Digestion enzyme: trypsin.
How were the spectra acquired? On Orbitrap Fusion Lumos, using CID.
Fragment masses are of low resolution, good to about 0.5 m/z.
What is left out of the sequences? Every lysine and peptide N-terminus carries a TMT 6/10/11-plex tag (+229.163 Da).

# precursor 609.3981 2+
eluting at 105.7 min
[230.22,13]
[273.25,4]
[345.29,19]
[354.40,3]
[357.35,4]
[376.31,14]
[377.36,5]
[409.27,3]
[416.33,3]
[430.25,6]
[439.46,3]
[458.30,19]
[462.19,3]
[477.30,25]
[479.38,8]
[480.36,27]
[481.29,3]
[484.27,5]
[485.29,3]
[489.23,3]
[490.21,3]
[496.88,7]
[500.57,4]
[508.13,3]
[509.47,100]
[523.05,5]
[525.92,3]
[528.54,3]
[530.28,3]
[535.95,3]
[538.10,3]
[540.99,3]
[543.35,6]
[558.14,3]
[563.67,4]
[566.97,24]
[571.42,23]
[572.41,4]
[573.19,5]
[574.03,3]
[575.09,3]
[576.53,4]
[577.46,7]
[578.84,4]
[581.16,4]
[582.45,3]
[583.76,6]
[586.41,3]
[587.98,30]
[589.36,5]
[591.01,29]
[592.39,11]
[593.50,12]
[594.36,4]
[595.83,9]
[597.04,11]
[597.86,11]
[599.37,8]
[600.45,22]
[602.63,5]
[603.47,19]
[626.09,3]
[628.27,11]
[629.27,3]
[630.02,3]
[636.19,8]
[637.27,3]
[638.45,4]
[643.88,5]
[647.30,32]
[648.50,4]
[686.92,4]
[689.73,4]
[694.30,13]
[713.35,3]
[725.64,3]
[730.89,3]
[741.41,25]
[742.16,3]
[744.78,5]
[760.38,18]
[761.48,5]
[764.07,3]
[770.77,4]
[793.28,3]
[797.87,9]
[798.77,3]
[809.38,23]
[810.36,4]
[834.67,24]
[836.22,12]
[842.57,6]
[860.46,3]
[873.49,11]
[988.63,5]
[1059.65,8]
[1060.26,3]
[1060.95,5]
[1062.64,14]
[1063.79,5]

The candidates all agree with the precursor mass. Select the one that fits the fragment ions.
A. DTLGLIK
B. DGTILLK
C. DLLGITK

C; DLLGITK.

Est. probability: 0.95
Explained peaks: 647.30 is y4; 477.30 is y2; 741.41 is b5; 571.42 is b3; 600.45 is parent-H2O(2+); 458.30 is b2; 345.29 is b1; 760.38 is y5; 376.31 is y1; 628.27 is b4; 873.49 is y6; 430.25 is a2; 842.57 is b6; 543.35 is a3; 761.48 is y5 isotope; 648.50 is y4 isotope